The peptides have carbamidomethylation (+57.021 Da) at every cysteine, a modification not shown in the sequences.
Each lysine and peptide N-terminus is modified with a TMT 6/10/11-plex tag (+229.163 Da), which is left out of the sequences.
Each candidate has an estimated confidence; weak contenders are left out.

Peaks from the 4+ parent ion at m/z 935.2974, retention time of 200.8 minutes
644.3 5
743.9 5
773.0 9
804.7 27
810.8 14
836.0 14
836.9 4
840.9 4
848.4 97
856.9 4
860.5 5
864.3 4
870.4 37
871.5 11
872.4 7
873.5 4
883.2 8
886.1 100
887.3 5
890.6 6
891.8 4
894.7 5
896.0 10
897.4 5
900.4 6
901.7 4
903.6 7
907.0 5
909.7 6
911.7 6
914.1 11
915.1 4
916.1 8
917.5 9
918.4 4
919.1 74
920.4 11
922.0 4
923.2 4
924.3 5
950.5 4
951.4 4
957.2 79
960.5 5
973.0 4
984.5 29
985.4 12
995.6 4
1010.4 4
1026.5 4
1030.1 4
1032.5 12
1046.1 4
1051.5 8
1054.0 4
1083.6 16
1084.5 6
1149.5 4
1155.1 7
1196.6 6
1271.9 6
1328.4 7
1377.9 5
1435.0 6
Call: SKNDTSLKQAQLNLSILLVNPEGPTLTR, probability 90%
Modifications: only the fixed ones | Monoisotopic mass: 3737.1660 Da | Error: -1.5 ppm | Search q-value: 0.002 | Taxon: Rattus norvegicus | Measured neutral mass: 3737.160 Da
Annotation:
644.3	y(6)+
810.8	b(16)+++
848.4	b(17)+++
870.4	y(8)+
871.5	y(8)+ 13C
883.2	y(22)+++
886.1	b(18)+++
903.6	b(4)+
919.1	b(19)+++
957.2	b(20)+++
984.5	y(9)+
985.4	y(9)+ 13C
1032.5	b(22)+++
1083.6	y(10)+
1084.5	y(10)+ 13C
1196.6	y(11)+
1271.9	b(17)++
1328.4	b(18)++
1377.9	b(19)++
1435.0	b(20)++

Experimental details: In terms of species, the sample is from Rattus norvegicus. Rats were fed a choline-deficient L-amino acid-defined (CDAA) diet with cholesterol to induce NASH or a choline-supplemented (CSAA) control diet, and liver and plasma were profiled by TMT proteomics at 12 weeks to find fibrosis-predictive plasma biomarkers. Healthy and diseased animals were distributed equally across TMT plexes, and the results were integrated with liver RNA-Seq and histology. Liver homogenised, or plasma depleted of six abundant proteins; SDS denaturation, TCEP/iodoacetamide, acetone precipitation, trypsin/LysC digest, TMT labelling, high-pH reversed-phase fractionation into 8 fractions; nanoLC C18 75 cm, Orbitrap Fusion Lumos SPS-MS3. Sample details: strain: Han Wistar (RjHan:WI); time: 12 weeks on diet; diet: CDAA and CSAA animals mixed in one TMT plex. Proteins were subjected to digestion with trypsin. Instrument: Orbitrap Fusion Lumos, CID. Low-resolution MS/MS; allow 0.5 m/z on fragment masses.